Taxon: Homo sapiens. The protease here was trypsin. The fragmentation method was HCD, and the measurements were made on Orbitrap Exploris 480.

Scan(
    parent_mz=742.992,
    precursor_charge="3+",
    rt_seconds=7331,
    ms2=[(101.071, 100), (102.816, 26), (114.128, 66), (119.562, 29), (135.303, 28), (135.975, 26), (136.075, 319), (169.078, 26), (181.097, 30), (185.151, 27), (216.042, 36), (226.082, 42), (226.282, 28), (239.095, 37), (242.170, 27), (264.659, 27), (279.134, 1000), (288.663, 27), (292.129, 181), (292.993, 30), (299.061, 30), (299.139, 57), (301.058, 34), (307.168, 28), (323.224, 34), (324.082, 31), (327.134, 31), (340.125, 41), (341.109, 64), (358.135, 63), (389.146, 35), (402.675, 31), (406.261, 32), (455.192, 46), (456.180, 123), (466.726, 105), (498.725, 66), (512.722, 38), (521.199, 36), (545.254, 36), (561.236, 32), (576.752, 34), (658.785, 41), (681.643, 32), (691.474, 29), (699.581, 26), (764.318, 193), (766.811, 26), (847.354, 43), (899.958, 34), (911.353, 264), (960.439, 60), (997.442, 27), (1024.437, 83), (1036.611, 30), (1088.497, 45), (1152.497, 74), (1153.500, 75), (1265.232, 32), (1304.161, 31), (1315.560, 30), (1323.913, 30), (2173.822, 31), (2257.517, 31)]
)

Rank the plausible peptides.
(+304.21)-TY(+79.97)DM(+15.99)IQYYQNDIPY
Probability correct: 0.99

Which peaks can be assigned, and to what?
279.134 = y2, 136.075 = imm. Y, 911.353 = b4, 764.318 = b3, 292.129 = QY internal, 101.071 = imm. Q, 1024.437 = b5, 1153.500 = b6 13C, 1152.497 = b6, 358.135 = QND internal, 960.439 = b5-64, 299.139 = YY-28 internal, 455.192 = QYY internal, 1088.497 = b6-64, 847.354 = b4-64, 521.199 = YQND internal, 216.042 = imm. Y(ph), 406.261 = b1, 327.134 = YY internal, 1315.560 = b7

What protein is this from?
Phosphatidylinositol 4-kinase alpha (PI4KA, P42356), residues 2089 to 2102.

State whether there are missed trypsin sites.
No site was missed.

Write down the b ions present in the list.
b1, b3, b4, b5, b6 and b7.